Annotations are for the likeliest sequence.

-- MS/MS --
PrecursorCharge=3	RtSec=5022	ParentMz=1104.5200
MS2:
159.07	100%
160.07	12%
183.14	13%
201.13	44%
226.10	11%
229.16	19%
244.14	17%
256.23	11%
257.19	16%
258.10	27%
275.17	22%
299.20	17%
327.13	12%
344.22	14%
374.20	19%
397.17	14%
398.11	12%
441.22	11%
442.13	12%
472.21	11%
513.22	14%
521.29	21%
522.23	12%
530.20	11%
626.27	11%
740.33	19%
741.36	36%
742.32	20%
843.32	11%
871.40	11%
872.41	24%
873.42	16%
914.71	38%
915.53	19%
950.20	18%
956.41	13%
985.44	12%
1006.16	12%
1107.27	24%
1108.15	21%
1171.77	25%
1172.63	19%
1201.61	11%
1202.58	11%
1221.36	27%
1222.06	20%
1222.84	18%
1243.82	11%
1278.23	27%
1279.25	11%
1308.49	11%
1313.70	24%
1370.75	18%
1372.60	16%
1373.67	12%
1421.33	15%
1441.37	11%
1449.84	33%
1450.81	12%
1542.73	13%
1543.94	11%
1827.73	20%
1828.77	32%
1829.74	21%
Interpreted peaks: 159.07 (imm(W)), 201.13 (a2), 914.71 (y16(2+)), 741.36 (y6), 258.10 (y2-NH3), 1221.36 (y21(2+)), 1171.77 (y20(2+)), 872.41 (y7), 1107.27 (y19(2+)), 275.17 (y2), 521.29 (y4), 1827.73 (y16), 742.32 (y6 isotope), 374.20 (y3), 229.16 (b2), 740.33 (b7-H2O), 950.20 (y17(2+)), 257.19 (y2-H2O), 1372.60 (y12), 873.42 (y7 isotope), 397.17 (b3-H2O), 344.22 (b6(2+)), 1373.67 (y12 isotope), 985.44 (y8), 1201.61 (y10), 871.40 (b8), 472.21 (b4)
Interpretation: EVWGTNALVEWQAPKDDGNSEIMGYFVQK (0.90)
Elemental formula: C149H219N37O47S | Precursor mass error: -6.7 ppm | Explained intensity: 53% | Protein match: Myosin-binding protein C, fast-type (MYBPC2, Q14324) | Position in protein: 943-971 | Species: Homo sapiens | Order not fixed by the main ion series: E1-V2, W3-G4, T5-N6, A7-L8, W11-Q12, P14-D17, G18-N19, S20-E21, G24-Y25, Q28-K29

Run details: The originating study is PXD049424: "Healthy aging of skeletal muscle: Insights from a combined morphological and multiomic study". The biological source of the sample is Homo sapiens. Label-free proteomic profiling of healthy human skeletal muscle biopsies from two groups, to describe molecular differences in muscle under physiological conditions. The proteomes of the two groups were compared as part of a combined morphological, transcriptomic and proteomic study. Conditions of this sample: material: skeletal muscle biopsy; clinical group: healthy (no neuromuscular disorder); extract: whole tissue protein lysate, tryptic digest. Cleaved with trypsin. The mass spectrometer used was Orbitrap Fusion Lumos, with HCD as the fragmentation method. Fragment masses are of low resolution, good to about 0.5 m/z.